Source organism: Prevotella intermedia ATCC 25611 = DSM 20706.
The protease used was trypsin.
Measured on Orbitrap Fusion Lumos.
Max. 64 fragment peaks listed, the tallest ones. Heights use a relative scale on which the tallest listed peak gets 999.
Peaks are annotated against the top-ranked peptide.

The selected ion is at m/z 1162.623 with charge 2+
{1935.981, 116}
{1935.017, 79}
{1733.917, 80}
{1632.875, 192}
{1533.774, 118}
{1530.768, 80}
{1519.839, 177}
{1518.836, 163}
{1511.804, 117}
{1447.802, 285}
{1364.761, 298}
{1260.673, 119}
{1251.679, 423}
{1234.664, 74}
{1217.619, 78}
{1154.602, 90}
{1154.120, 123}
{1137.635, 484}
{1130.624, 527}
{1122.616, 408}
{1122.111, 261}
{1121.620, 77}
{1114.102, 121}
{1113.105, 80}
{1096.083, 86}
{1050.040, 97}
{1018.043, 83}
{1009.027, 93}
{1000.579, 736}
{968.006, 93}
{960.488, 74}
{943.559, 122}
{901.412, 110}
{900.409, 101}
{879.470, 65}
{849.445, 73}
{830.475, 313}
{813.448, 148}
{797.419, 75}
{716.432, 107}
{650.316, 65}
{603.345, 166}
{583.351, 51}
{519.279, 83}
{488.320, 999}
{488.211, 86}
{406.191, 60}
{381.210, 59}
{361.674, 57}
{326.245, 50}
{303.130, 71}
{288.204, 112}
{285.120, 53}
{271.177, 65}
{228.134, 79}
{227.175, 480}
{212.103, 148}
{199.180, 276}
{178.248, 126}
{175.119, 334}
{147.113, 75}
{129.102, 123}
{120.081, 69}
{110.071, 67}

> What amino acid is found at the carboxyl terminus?
Arginine (R).

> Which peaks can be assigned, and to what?
- 488.32: y4+
- 1000.58: y9+
- 1130.62: prec-CH4SO++
- 1137.64: y10+
- 227.18: b2+
- 1251.68: y11+
- 175.12: y1+
- 830.48: y7+
- 1364.76: y12+
- 1447.80: y13-CH4SO+
- 199.18: a2+
- 1632.88: y15-CH4SO+
- 1519.84: y14-CH4SO+ isotope
- 603.35: y5+
- 1518.84: y14-CH4SO+
- 813.45: b8+
- 1154.12: prec-NH3++
- 943.56: y8+
- 1260.67: b12-CH4SO+
- 1511.80: y13+
- 288.20: y2+
- 716.43: y6+
- 228.13: LN internal
- 1935.02: y18-CH4SO+
- 1234.66: y11-NH3+
- 960.49: b9+
- 303.13: SNT internal
- 110.07: Imm-H
- 271.18: y2-NH3+
- 285.12: SNT-H2O internal
- 326.25: b3+

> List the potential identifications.
LIVSNTNAM[Oxidation]LNHGINLDSIIR 0.99

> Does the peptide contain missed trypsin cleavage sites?
Missed sites: 0.

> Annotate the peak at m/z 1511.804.
m/z 1511.804 is assigned as y13+, that is, the last 13 residues (MLNHGINLDSIIR), charge 1+.